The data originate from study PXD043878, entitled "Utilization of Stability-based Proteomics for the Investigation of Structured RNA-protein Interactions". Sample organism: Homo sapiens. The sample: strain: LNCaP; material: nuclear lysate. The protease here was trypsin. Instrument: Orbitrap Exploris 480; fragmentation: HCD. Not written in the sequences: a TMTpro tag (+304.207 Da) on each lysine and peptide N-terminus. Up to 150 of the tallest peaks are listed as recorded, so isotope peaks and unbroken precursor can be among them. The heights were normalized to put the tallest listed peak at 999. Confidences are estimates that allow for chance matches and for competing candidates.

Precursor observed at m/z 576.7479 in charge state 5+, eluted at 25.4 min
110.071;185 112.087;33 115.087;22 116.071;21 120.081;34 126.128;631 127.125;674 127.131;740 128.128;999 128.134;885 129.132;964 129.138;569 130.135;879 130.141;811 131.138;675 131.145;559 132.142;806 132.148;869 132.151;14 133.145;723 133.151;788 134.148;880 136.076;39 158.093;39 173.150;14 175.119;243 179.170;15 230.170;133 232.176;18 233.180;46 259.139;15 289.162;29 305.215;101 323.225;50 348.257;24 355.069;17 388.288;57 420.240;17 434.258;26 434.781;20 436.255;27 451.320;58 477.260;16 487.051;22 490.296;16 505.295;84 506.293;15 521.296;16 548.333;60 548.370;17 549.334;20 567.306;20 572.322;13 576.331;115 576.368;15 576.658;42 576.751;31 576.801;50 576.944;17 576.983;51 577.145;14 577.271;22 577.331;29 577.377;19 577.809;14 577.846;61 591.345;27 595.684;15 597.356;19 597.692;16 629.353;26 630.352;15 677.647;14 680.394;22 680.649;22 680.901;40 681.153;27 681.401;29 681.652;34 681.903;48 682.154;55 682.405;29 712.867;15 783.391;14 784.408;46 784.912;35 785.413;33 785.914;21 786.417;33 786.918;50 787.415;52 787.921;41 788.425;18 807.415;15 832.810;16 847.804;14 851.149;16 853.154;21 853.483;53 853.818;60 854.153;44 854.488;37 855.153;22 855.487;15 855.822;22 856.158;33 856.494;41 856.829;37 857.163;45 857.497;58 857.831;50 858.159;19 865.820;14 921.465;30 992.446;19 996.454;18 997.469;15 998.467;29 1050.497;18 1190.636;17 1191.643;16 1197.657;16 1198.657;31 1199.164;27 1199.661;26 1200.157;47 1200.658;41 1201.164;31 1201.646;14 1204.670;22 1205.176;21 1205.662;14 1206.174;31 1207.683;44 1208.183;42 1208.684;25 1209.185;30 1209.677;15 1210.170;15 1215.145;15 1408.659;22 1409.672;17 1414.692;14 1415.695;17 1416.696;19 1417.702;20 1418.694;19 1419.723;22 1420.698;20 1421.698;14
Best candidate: MKPKKENSETTLTR
Est. probability: 99%
Lower-ranked matches: -
Modifications: only the fixed ones; Formula: C101[13C]28H223N25[15N]8O36S; Mass error: -0.9 ppm; Explained intensity: 78%; Backbone bonds with an ion: 8 of 13; Taxon: Homo sapiens; Neutral mass: 2878.703 Da
Ion assignments:
mz,ion
128.128,reporter
129.132,reporter
128.134,reporter
134.148,reporter
130.135,reporter
132.148,reporter
130.141,reporter
132.142,reporter
133.151,reporter
127.131,reporter
133.145,reporter
131.138,reporter
127.125,reporter
126.128,reporter
129.138,reporter
131.145,reporter
175.119,y(1)
305.215,cleaved tag
158.093,y(1)-NH3
112.087,immonium R-NH3
576.751,prec^5
921.465,y(8)
591.345,y(5)
436.255,b(1)
434.781,b(2)^2
1050.497,y(9)
490.296,y(4)
259.139,y(2)-NH3
807.415,y(7)
132.151,reporter